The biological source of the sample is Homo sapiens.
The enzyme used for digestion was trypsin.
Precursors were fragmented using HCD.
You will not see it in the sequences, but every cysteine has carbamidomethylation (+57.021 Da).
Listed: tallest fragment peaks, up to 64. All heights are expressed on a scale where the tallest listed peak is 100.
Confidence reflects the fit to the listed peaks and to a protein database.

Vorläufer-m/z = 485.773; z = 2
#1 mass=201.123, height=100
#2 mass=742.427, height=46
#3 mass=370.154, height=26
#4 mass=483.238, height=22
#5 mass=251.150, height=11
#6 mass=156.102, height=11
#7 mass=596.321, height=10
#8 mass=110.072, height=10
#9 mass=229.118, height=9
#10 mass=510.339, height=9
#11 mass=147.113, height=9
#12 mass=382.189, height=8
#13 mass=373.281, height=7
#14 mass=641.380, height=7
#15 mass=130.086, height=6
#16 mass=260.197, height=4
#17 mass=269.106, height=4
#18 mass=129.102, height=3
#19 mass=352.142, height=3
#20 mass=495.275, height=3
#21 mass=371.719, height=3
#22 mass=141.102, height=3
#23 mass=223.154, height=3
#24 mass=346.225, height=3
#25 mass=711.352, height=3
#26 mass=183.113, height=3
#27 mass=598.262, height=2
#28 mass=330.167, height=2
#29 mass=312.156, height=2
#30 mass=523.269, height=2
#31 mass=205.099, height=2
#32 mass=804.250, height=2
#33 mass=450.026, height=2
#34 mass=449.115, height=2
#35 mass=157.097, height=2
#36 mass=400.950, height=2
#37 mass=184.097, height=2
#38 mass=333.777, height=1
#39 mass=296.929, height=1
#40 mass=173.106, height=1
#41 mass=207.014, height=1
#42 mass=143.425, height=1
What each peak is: 147.113: y1 +K; 260.197: y2 +L; 373.281: y3 +L; 510.339: y4 +H; 641.380: y5 +M; 742.427: y6 +T; 371.719: y6++; 229.118: b2 +N[Deamidated]I; 330.167: b3 +T; 598.262: b5 +MH; 711.352: b6 +L; 129.102: y1-H2O; 130.086: y1-NH3; 312.156: b3-H2O; 201.123: a2; 223.154: internal HL-CO; 251.150: internal HL; 269.106: internal MH; 352.142: internal TMH-H2O; 370.154: internal TMH; 382.189: internal MHL; 483.238: internal ITMH; 495.275: internal MHLL; 110.072: immonium H
Matches:
1. N[Deamidated]ITMHLLK | 99%
Mods: deamidation on N1; Elemental formula: C43H75N11O12S; Calculated mass: 969.5317 Da; Cleavages seen: 6 of 7; Protein's organism: Homo sapiens; Neutral mass: 969.531 Da